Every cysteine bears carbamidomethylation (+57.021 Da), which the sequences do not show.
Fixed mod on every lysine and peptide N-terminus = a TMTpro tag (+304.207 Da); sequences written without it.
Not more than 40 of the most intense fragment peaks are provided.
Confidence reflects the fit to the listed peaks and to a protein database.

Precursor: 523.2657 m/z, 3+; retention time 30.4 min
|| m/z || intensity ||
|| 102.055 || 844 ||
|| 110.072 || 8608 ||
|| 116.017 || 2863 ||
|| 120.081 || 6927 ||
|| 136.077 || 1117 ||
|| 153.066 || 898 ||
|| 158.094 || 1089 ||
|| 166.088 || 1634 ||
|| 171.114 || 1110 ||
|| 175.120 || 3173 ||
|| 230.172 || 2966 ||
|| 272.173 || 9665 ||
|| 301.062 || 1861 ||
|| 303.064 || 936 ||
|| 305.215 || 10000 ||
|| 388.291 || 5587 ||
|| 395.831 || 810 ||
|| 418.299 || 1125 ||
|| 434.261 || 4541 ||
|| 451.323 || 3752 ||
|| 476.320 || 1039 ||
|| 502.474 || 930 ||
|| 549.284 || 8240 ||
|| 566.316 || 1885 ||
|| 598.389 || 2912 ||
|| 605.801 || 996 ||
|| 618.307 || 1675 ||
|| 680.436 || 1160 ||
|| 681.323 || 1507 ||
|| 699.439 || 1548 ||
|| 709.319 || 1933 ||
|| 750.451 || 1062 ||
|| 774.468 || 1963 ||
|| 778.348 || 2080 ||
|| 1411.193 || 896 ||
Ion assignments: 102.055 = Imm-E; 120.081 = Imm-F; 166.088 = y1+; 305.215 = cleaved tag; 434.261 = b1+; 549.284 = b2+; 598.389 = y2+; 681.323 = a3+; 699.439 = y3+; 709.319 = b3+
Putative peptide: EDCCTKF, 0.99
Mods: only the fixed ones
Elemental formula: C54[13C]14H108N12[15N]4O21S2
Calculated monoisotopic mass: 1566.7667 Da
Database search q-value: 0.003
From protein: Isoform 2 of Neuronal membrane glycoprotein M6-b (Gpm6b, P35803-2)
Order taken from the database: none

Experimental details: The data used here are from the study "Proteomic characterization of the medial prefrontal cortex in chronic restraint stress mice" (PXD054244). The sample under study is from Mus musculus. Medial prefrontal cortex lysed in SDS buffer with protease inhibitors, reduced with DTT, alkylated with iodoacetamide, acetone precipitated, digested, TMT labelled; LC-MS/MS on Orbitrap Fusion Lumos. Sample details: material: medial prefrontal cortex. Proteins were subjected to digestion with trypsin. Instrument of acquisition: Orbitrap Fusion Lumos.